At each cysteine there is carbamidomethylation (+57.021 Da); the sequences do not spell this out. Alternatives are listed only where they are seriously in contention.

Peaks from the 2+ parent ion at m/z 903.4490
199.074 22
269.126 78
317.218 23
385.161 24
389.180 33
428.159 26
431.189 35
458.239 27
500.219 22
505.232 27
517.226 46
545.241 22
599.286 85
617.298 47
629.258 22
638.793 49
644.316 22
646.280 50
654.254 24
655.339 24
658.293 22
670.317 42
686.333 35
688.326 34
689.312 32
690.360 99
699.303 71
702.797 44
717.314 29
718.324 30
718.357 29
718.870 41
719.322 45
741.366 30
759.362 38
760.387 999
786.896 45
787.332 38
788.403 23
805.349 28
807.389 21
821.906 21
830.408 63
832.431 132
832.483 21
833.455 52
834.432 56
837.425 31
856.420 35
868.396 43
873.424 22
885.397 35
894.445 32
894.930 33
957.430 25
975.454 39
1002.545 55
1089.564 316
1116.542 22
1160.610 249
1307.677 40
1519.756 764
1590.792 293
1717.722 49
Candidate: NTAPDFASVAAACNVAVK, 0.99
Modifications: only the fixed ones | Calculated mass: 1804.8778 Da | Share of listed intensity explained: 72% | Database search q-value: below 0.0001 | Order not fixed by the main ion series: N1-T2, P4-D5, V9-A10, C13-V15, A16-K18
Labelled peaks:
mz,ion
317.218,y3
690.360,y6
832.431,y8
1002.545,y10
1089.564,y11
1160.610,y12
1307.677,y13
1519.756,y15
760.387,y15^2
1590.792,y16
646.280,b6
717.314,b7
1116.542,b12
786.896,y16-H2O^2
837.425,y17-H2O^2
199.074,b2-NH3
269.126,b3-H2O
629.258,b6-NH3
699.303,b7-H2O
787.332,b8-NH3
885.397,b9-H2O
957.430,b10-NH3
894.445,parent-H2O^2
894.930,parent-NH3^2
431.189,internal APDF

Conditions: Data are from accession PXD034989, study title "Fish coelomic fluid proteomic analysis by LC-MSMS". Proteins were subjected to digestion with trypsin. MS/MS acquired on timsTOF Pro.